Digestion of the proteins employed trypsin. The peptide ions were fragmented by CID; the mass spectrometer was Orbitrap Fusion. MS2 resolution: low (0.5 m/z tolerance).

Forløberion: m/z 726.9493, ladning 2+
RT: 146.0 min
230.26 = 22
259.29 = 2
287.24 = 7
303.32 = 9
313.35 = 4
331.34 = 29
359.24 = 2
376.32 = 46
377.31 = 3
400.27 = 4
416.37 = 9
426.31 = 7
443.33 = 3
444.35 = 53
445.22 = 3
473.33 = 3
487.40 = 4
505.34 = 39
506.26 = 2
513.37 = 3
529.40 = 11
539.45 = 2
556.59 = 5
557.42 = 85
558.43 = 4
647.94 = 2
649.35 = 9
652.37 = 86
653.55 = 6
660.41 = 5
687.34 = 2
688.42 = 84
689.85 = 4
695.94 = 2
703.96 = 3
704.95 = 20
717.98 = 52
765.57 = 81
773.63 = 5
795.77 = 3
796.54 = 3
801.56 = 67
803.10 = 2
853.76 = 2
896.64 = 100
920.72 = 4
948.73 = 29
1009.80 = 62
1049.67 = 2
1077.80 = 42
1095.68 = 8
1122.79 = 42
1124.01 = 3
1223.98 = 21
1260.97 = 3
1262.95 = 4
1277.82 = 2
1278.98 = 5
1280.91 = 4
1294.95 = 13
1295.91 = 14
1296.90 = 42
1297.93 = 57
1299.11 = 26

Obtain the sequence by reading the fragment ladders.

The precursor ion (m/z 726.9493, charge 2+) has a neutral mass of 1451.884 Da.

From a start of water plus a proton (19.018), the y ions read from the C-terminal end:
y1 376.32: +357.30 = K(+229.16)
y2 505.34: +129.02 = E
y3 652.37: +147.03 = F
y4 765.57: +113.20 = L/I
y5 896.64: +131.07 = M
y6 1009.80: +113.16 = L/I
y7 1122.79: +112.99 = L/I
The last y ion falls 330.10 short of MH+, which corresponds to T with the terminal +229.16

From a start of one proton (1.007), the b ions read from the N-terminal end:
b1 331.34: +330.33 = T with the terminal +229.16
b2 444.35: +113.01 = L/I
b3 557.42: +113.07 = L/I
b4 688.42: +131.00 = M
b5 801.56: +113.14 = L/I
b6 948.73: +147.17 = F
b7 1077.80: +129.07 = E
How far from the last b ion to MH+ minus water? 357.08 = K(+229.16)

The peptide comes out as (+229.16)-TLLMLFEK(+229.16), calculated mass 1451.883 Da. The masses do not tell L from I, so that choice is not read from the ladders.

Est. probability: 0.99
Marked peaks: a(1) 303.32, b(1) 331.34, y(1)-NH3 359.24, y(1) 376.32, y(1) 13C 377.31, a(2) 416.37, b(2)-H2O 426.31, b(2) 444.35, b(2) 13C 445.22, y(2)-H2O 487.40, y(2) 505.34, y(2) 13C 506.26, a(3) 529.40, b(3)-H2O 539.45, b(3) 557.42, b(3) 13C 558.43, y(3) 652.37, y(3) 13C 653.55, a(4) 660.41, b(4) 688.42, prec-H2O²⁺ 717.98, y(4) 765.57, a(5) 773.63, b(5) 801.56, y(5) 896.64, a(6) 920.72, b(6) 948.73, y(6) 1009.80, b(7) 1077.80, y(7) 1122.79